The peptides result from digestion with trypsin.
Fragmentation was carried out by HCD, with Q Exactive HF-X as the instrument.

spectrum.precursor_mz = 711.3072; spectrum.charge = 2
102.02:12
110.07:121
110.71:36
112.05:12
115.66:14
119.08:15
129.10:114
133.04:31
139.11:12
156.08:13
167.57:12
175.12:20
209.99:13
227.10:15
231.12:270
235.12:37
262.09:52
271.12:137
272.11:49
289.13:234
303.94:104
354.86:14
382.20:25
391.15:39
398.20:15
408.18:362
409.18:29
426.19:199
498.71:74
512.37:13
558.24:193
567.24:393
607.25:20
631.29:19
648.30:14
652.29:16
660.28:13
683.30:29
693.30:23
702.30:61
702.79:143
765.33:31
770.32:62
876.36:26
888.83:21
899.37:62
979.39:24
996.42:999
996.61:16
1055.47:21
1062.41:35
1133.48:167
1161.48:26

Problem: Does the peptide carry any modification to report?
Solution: Reportable modification: yes; carbamidomethylation on C1 and carbamidomethylation on C9.

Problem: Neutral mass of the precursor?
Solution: Mass (neutral) 1420.600 Da, computed as (m/z − 1.00728) × 2.

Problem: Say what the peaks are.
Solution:
m/z 175.12: y1
m/z 683.30: y5
m/z 770.32: y6
m/z 899.37: y7
m/z 996.42: y8
m/z 498.71: y8++
m/z 1133.48: y9
m/z 567.24: y9++
m/z 631.29: y10++
m/z 289.13: b2
m/z 426.19: b3
m/z 652.29: b5
m/z 979.39: y8-NH3
m/z 558.24: y9-H2O++
m/z 271.12: b2-H2O
m/z 272.11: b2-NH3
m/z 408.18: b3-H2O
m/z 133.04: a1
m/z 398.20: a3
m/z 702.30: precursor-H2O++
m/z 702.79: precursor-NH3++
m/z 227.10: int PE
m/z 235.12: int HP
m/z 110.07: imm. H

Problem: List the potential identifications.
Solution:
1. C(+57.02)KHPESNFC(+57.02)SR | 99%

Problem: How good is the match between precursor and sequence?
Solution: Against the calculated m/z of 711.3061, the error is +1.6 ppm.